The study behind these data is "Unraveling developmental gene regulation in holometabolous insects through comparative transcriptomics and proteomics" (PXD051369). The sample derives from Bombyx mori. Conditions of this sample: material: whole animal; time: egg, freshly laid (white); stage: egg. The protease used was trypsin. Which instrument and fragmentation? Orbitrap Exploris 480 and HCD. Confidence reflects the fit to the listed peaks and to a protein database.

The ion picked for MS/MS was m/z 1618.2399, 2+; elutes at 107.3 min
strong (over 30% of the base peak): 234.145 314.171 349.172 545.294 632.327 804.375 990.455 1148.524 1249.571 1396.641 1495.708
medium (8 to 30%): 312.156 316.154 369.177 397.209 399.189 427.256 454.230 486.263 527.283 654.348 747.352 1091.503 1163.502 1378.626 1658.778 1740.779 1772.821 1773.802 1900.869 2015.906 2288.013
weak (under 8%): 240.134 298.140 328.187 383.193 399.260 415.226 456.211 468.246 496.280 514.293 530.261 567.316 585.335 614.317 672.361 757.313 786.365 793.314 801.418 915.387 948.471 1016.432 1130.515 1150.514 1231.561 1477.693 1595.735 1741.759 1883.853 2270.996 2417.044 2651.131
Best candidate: VVDLSASFEGSQDQNYVFTGTWGDSPVDSK
Confidence: 99%
Theoretical neutral mass: 3234.4629 Da | Bonds covered: 22 of 29 | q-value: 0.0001 | Source protein: Vitellogenin (A0A8R2M827) | Protein's organism: Bombyx mori | Observed mass: 3234.465 Da
Assigned peaks: y(2) (234.145); y(3) (349.172); y(5) (545.294); y(6) (632.327); y(7) (747.352); y(8) (804.375); y(9) (990.455); y(10) (1091.503); y(11) (1148.524); y(12) (1249.571); y(13) (1396.641); y(14) (1495.708); y(15) (1658.778); y(16) (1772.821); y(17) (1900.869); y(18) (2015.906); y(21) (2288.013); y(22) (2417.044); b(3) (314.171); b(4) (427.256); b(5) (514.293); b(7) (672.361); b(9) (948.471); b(16) (1740.779); y(5)-H2O (527.283); y(6)-H2O (614.317); y(8)-H2O (786.365); y(11)-H2O (1130.515); y(12)-H2O (1231.561); y(13)-H2O (1378.626); y(14)-H2O (1477.693); y(17)-NH3 (1883.853); y(21)-NH3 (2270.996); b(5)-H2O (496.280); b(6)-H2O (567.316); b(7)-H2O (654.348); b(8)-H2O (801.418); a(4) (399.260); int. PVD (312.156); int. VDL (328.187); int. DSPV (399.189)